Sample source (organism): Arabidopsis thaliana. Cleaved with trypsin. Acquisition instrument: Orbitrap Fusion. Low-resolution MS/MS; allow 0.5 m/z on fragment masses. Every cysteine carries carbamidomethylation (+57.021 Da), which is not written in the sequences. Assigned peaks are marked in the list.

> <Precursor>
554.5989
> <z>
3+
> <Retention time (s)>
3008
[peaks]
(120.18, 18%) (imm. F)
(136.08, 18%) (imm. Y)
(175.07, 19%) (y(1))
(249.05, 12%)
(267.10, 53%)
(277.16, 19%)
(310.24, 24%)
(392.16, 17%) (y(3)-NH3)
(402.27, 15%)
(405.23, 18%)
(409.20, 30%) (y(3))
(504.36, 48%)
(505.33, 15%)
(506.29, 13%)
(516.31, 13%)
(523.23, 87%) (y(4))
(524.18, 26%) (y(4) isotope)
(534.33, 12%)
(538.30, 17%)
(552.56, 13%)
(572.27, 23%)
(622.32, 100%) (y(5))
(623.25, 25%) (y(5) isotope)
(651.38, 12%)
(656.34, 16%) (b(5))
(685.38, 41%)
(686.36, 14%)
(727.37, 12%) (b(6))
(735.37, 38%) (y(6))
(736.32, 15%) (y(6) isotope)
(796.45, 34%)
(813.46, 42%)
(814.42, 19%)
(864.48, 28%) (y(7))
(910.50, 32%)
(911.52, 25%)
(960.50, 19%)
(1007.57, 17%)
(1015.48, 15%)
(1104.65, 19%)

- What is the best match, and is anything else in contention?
  1. YTFEDAAEIVNYAR | firm

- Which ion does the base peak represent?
  mz=622.32; ion=y(5); description=the last 5 residues (VNYAR), charge 1+

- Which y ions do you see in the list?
  y1, y3, y4, y5, y6 and y7.